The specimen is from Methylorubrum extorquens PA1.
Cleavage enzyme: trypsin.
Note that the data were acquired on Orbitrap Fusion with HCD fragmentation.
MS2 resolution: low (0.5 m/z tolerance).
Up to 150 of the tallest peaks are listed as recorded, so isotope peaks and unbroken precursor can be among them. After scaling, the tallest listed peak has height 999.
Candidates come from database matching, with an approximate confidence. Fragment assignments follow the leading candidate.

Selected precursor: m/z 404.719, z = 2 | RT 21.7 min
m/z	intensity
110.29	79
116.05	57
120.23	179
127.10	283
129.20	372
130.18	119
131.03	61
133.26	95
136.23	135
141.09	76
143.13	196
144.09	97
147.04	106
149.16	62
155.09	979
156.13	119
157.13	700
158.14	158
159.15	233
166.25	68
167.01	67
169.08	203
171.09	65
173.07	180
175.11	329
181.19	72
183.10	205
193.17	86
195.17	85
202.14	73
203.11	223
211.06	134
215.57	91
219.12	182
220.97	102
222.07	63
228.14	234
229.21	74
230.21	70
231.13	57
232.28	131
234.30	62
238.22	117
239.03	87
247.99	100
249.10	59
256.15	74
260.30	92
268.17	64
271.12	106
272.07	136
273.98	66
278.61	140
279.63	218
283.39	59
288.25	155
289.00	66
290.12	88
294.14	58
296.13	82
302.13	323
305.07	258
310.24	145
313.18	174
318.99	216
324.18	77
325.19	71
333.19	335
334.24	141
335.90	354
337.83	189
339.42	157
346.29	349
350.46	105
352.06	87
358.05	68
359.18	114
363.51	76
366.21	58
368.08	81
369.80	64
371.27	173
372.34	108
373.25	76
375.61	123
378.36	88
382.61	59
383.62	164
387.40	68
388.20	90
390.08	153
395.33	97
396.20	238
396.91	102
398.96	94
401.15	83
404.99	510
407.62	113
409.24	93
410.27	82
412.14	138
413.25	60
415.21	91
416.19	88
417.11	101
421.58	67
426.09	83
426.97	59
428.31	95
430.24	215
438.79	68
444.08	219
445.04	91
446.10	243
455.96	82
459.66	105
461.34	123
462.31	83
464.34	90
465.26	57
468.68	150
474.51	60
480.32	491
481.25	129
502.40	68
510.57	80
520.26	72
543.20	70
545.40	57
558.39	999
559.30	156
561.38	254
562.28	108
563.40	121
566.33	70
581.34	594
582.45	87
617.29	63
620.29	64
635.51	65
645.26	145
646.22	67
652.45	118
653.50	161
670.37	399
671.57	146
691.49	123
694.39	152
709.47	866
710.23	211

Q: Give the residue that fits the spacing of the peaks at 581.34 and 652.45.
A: Delta = 71.11; match: alanine (A) (residue mass 71.04).

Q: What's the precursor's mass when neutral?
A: It comes to 807.423 Da, via (m/z − 1.00728) × 2.

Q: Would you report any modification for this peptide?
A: No modifications to list.

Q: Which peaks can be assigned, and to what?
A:
y1+ 175.11
y3+ 333.19
y4+ 480.32
y5+ 581.34
y6+ 652.45
y7+ 709.47
b2+ 157.13
b3+ 228.14
a2+ 129.20
y4+ isotope 481.25
y5+ isotope 582.45

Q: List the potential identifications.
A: VGATFTGR, very strong

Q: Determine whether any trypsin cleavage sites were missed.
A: No, none.

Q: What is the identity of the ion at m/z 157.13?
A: m/z 157.13 = b2+; the first 2 residues (VG), charge 1+.